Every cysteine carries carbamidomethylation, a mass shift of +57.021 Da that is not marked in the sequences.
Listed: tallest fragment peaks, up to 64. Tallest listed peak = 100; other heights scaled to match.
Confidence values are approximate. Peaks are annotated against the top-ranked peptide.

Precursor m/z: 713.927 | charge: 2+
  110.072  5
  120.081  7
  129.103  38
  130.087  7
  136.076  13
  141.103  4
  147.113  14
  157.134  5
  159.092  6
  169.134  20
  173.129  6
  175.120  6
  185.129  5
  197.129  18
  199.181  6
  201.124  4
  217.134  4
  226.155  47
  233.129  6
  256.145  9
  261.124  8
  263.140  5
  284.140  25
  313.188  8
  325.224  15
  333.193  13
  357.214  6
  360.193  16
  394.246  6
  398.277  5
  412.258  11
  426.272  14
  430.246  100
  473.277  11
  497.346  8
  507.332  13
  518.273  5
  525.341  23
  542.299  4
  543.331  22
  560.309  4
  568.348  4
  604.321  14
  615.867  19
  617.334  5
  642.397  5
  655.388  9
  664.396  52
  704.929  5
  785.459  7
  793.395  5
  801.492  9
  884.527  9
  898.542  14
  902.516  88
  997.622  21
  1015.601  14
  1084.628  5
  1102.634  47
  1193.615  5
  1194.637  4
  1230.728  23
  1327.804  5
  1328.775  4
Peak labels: {"y1": 147.113, "y2": 333.193, "y3": 430.246, "y4": 543.331, "y5": 642.397, "y7": 902.516, "y8": 1015.601, "y9": 1102.634, "y10": 1230.728, "y10++": 615.867, "y11++": 664.396, "b2": 197.129, "b3": 325.224, "b4": 412.258, "b5": 525.341, "b7": 785.459, "b8": 884.527, "y1-H2O": 129.103, "y1-NH3": 130.087, "y9-H2O": 1084.628, "y11-H2O++": 655.388, "b4-H2O": 394.246, "b5-H2O": 507.332, "a2": 169.134, "a5": 497.346, "precursor-H2O++": 704.929, "internal SL-CO": 173.129, "internal SL": 201.124, "internal PK": 226.155, "internal PY-CO": 233.129, "internal PW-CO": 256.145, "internal PY": 261.124, "internal YV": 263.140, "internal PW": 284.140, "internal PKS": 313.188, "internal PYV": 360.193, "internal PKSL": 426.272, "internal LPYV": 473.277, "imm Y": 136.076, "imm W": 159.092}
Top hit: VPKSLPYVLPWK
Posterior probability: 0.99
Modified residues: none | Elemental formula: C72H111N15O15 | Share of listed intensity explained: 83% | From protein: Gametocyte-specific factor 1 (GTSF1, Q8WW33) | Location: 150-161 | Species: Homo sapiens | Neutral mass: 1425.839 Da | Order not shown by the fragments: P6-Y7

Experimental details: Taxonomy: Homo sapiens. Cleaved with trypsin. These are HCD spectra.